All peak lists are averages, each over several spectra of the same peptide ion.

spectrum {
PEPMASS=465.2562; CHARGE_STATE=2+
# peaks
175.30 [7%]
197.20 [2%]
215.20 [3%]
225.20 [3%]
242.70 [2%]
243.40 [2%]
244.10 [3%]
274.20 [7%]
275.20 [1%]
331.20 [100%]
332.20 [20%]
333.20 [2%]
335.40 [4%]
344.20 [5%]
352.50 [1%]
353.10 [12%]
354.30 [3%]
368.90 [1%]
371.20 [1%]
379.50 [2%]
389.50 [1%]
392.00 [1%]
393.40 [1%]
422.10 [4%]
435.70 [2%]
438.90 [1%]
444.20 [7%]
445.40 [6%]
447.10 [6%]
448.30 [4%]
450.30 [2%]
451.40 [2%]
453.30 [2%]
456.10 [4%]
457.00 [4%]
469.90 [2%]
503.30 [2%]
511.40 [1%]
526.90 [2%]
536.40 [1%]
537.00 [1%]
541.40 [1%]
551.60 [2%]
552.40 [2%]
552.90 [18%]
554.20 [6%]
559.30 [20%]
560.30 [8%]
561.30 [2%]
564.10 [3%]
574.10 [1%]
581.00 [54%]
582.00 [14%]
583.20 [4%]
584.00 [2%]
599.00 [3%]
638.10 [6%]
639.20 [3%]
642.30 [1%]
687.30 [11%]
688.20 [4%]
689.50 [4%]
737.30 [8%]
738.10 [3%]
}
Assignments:
mz,ion
274.20,y2
331.20,y3
444.20,y4
559.30,y5
687.30,y6
344.20,y6 2+
225.20,b2-H2O
353.10,b3-H2O
737.30,b7-H2O
215.20,a2
560.30,y5 isotope
688.20,y6 isotope
Leading candidate: ELQDIGVR
Certainty: secure, 99%
Other contenders: -
Mods: none | Formula: C39H68N12O14 | Intensity explained: 45% | Organism: Escherichia coli | Order not shown by the fragments: E1-L2, V7-R8

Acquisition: The origin of the sample is Escherichia coli. The data were collected using CID fragmentation. Fragment m/z values are accurate only to about 0.5.